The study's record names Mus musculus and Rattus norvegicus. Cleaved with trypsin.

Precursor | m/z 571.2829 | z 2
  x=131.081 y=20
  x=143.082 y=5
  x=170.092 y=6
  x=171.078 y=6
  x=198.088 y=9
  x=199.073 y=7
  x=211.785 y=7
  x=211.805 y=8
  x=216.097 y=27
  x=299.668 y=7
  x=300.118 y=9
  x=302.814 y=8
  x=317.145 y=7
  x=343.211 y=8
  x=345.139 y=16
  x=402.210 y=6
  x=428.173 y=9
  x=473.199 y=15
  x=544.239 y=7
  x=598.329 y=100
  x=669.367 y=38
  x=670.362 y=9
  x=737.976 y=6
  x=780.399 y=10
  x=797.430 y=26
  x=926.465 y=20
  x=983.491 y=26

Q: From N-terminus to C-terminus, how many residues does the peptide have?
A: It has 11 residues.

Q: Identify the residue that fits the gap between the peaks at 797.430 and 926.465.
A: Delta = 129.035; match: glutamate (E) (residue mass 129.043).

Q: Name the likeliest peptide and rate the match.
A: (+57.02)-TGEQAPASAPR (prob. 90%)

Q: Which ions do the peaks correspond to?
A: a1 at 131.081, b2-H2O at 198.088, b2 at 216.097, y6^2+ at 299.668, a3 at 317.145, y3 at 343.211, b3 at 345.139, b4 at 473.199, b5 at 544.239, y6 at 598.329, y7 at 669.367, y8-NH3 at 780.399, y8 at 797.430, y9 at 926.465, y10 at 983.491

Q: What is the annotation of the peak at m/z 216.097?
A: The m/z 216.097 peak is b2, meaning the first 2 residues (TG), charge 1+.

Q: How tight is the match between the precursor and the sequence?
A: Error -1.0 ppm vs. calculated m/z 571.2835.

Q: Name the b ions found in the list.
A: b2, b3, b4 and b5.

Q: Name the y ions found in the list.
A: y3, y6, y7, y8, y9 and y10.